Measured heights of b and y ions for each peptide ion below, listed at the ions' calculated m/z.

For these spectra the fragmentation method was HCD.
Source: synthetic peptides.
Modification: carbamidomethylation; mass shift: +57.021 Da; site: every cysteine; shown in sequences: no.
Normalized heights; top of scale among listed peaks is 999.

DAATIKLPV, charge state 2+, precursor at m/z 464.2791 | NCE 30
187.071 (979) b2
215.139 (999) y2
258.108 (310) b3
328.223 (180) y3
335.729 (60) y6²⁺
359.156 (160) b4
371.247 (40) y7²⁺
405.740 (30) b8²⁺
456.318 (739) y4
472.240 (60) b5
569.402 (240) y5
600.335 (30) b6
670.450 (180) y6
713.419 (240) b7
741.487 (120) y7

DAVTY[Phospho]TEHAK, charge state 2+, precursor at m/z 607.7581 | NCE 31
147.113 (100) y1
187.071 (410) b2
218.150 (50) y2
286.140 (130) b3
355.209 (70) y3
387.187 (40) b4
414.668 (30) y6²⁺
465.192 (310) y7²⁺
484.251 (40) y4
514.726 (300) y8²⁺
550.245 (10) y9²⁺
585.299 (120) y5
828.329 (360) y6
929.376 (999) y7
1028.445 (140) y8

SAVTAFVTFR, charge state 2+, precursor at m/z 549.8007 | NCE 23
159.076 (220) b2
175.119 (20) y1
258.145 (300) b3
322.187 (50) y2
359.193 (160) b4
421.232 (40) y7²⁺
423.235 (150) y3
430.230 (130) b5
470.766 (250) y8²⁺
522.303 (230) y4
577.298 (70) b6
669.372 (649) y5
676.366 (30) b7
740.409 (500) y6
777.414 (20) b8
841.457 (999) y7
940.525 (220) y8

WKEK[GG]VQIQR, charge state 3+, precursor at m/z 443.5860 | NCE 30
175.119 (290) y1
208.634 (20) y3²⁺
272.664 (30) y4²⁺
303.178 (370) y2
315.182 (100) b2
322.198 (40) y5²⁺
343.685 (40) b4²⁺
393.219 (70) b5²⁺
416.262 (869) y3
444.224 (90) b3
507.788 (30) y7²⁺
544.320 (999) y4
571.836 (450) y8²⁺
643.389 (330) y5
686.362 (90) b4
785.430 (50) b5
885.526 (50) y6
1014.569 (40) y7

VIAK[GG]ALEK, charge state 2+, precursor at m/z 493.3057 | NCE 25
147.113 (40) y1
213.160 (270) b2
276.155 (30) y2
284.197 (30) b3
387.229 (90) y6²⁺
389.239 (30) y3
443.771 (110) y7²⁺
460.277 (60) y4
526.335 (20) b4
597.372 (10) b5
702.414 (110) y5
710.456 (30) b6
773.452 (999) y6
839.499 (30) b7
886.536 (100) y7

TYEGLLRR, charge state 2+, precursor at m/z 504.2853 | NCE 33
175.119 (999) y1
265.118 (633) b2
307.708 (977) y5²⁺
331.220 (44) y2
372.230 (278) y6²⁺
394.161 (111) b3
444.304 (100) y3
451.182 (78) b4
453.761 (544) y7²⁺
557.388 (44) y4
564.266 (33) b5
614.410 (300) y5
743.452 (455) y6
833.452 (355) b7

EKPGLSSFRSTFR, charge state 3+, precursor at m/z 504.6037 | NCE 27
494.254 (20) y8²⁺
579.307 (50) y10²⁺
627.833 (999) y11²⁺